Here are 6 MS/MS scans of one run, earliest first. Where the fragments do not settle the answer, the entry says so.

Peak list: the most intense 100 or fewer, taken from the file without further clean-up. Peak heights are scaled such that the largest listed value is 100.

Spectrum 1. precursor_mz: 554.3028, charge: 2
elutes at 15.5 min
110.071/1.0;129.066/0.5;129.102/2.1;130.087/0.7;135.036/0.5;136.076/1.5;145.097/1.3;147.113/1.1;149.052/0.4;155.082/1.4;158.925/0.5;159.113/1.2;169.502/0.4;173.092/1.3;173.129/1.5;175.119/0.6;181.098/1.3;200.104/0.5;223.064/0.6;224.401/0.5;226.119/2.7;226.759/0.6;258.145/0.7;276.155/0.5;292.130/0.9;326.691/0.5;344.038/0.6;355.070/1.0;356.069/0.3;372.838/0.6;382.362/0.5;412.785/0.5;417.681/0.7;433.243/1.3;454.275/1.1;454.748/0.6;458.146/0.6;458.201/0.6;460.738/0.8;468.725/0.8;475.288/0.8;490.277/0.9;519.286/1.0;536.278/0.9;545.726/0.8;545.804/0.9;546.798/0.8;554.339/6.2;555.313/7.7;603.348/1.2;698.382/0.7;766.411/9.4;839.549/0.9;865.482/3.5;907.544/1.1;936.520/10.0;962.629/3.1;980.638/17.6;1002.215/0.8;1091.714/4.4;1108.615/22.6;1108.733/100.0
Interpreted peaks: none made
Peptide candidates: none found
Neutral mass: 1106.591 Da
Several fragments fit a peptide of similar m/z: ATAVYQAKEK, charge 2, m/z 554.80; its peaks: y1 147.113, b2 173.092, y2 276.155, y4 475.288, y5 603.348, y6 766.411, y7 865.482, y8 936.520

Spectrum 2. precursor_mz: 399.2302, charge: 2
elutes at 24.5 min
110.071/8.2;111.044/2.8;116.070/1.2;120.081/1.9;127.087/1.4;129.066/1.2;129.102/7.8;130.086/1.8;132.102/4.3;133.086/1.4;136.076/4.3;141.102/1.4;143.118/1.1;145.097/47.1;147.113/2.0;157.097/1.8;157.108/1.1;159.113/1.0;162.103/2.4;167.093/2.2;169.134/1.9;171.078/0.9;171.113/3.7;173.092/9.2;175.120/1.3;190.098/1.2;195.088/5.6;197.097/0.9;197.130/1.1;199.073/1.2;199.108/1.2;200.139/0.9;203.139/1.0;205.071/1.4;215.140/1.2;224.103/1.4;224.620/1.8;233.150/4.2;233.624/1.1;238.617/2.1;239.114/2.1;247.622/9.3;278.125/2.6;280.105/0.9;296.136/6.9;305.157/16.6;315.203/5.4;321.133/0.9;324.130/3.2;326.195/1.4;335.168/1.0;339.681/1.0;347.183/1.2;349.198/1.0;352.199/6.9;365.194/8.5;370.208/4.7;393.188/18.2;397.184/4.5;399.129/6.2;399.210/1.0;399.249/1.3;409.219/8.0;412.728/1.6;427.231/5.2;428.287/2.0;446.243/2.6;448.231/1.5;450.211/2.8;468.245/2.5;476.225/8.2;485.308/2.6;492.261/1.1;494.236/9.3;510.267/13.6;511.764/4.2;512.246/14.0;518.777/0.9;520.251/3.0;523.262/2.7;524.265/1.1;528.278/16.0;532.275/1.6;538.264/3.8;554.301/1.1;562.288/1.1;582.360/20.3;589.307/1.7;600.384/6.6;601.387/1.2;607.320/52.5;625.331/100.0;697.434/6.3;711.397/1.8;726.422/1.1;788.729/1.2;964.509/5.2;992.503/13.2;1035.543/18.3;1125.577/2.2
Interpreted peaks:
- y1, 116.070
- y3, 315.203
- y4, 428.287
- y5, 485.308
- y6, 582.360
- b2, 129.066
- y7-18^2, 326.195
Peptide candidates:
1. AGSPGLKAP, probability 90%
Explained intensity: 6%
Neutral mass: 796.446 Da

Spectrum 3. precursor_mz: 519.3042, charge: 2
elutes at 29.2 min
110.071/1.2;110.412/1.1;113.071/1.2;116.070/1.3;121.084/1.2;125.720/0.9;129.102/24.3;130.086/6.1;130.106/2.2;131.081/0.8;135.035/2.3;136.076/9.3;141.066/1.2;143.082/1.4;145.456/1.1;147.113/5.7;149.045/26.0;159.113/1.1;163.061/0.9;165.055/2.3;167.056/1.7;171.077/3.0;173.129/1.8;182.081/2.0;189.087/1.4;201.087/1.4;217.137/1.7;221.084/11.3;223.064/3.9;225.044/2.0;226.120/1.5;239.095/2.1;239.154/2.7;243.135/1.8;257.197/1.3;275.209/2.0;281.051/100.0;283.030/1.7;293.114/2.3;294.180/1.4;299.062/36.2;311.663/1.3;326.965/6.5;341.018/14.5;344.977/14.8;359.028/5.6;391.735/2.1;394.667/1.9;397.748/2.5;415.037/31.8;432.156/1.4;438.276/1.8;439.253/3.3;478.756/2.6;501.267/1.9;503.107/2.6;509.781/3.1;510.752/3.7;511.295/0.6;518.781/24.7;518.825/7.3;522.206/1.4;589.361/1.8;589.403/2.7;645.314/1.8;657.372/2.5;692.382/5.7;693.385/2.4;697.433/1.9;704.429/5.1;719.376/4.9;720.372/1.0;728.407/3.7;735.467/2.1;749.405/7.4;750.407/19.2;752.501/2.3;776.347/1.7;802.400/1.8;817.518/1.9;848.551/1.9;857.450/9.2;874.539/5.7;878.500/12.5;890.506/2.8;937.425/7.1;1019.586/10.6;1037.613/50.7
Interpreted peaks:
- y1, 147.113
- y2, 275.209
- y5, 589.403
- y6, 704.429
- y7, 817.518
- y8, 874.539
- y1-18, 129.102
- y1-17, 130.086
- y2-18, 257.197
- immonium Y, 136.076
- y1-18 13C, 130.106
Peptide candidates:
1. YGLDSVKKK, probability 90%
Explained intensity: 11%
Neutral mass: 1036.594 Da

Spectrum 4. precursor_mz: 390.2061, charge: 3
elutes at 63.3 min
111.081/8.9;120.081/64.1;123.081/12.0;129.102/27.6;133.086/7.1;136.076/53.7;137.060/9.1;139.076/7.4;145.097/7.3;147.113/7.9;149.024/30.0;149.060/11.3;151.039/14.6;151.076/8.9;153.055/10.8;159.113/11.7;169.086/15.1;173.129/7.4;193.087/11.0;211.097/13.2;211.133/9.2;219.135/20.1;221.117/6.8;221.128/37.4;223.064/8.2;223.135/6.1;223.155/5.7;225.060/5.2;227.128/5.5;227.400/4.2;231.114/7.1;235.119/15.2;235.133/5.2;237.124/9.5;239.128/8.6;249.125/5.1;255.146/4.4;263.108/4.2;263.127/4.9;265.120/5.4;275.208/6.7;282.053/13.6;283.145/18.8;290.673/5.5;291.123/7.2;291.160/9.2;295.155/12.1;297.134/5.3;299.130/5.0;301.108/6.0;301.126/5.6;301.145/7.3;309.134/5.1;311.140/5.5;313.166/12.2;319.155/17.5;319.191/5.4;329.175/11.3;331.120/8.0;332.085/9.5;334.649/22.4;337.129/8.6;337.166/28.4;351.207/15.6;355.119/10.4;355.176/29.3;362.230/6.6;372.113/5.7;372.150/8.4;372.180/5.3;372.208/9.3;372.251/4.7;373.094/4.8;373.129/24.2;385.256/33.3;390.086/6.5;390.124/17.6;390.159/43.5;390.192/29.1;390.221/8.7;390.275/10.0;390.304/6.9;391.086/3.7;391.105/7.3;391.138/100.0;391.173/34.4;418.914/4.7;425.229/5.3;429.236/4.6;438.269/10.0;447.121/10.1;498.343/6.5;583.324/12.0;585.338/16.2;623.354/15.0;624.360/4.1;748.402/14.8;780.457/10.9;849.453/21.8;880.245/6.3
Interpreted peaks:
- y1, 147.113
- y2, 275.208
- y3, 438.269
- y4, 585.338
- y5, 748.402
- y6, 849.453
- y6^2, 425.229
- y1-18, 129.102
- a2, 145.097
- immonium F, 120.081
- immonium Y, 136.076
Peptide candidates:
1. ATFTYFYKK, probability 98%
Explained intensity: 18%
Neutral mass: 1167.596 Da

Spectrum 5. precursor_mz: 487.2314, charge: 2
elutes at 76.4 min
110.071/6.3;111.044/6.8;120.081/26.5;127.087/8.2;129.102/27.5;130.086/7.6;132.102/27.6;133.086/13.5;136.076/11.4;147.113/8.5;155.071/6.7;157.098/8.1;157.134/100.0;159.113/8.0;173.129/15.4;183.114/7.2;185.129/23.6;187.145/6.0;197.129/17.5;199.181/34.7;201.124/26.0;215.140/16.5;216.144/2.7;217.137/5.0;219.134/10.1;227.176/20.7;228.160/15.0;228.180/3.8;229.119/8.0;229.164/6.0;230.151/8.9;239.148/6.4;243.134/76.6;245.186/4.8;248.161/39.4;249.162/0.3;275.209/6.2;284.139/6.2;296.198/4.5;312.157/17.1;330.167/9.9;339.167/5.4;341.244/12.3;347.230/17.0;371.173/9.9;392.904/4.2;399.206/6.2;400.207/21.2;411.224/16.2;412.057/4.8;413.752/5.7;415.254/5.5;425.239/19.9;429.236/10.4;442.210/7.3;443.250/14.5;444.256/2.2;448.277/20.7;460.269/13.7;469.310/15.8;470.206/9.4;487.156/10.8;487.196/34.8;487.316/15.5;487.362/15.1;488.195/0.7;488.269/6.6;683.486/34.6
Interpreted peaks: none made
Peptide candidates: unknown
Neutral mass: 972.448 Da

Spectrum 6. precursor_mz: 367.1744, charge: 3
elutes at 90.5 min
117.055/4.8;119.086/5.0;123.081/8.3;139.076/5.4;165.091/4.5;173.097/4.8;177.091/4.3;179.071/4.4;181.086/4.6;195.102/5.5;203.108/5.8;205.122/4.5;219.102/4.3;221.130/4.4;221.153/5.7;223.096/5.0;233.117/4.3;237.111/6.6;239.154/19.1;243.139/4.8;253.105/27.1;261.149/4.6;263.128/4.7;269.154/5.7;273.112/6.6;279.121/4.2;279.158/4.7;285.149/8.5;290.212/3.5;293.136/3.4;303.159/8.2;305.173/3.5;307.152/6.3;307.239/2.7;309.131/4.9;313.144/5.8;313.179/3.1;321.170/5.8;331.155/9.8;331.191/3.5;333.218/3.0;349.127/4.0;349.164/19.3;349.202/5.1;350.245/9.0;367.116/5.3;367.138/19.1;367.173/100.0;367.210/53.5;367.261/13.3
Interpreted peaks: none made
Peptide candidates: unassigned
Neutral mass: 1098.501 Da

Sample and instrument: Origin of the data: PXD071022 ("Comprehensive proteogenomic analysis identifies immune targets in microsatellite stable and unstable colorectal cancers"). Organism: Homo sapiens. Prep note: protease digestion skipped. Spectra from Orbitrap Ascend.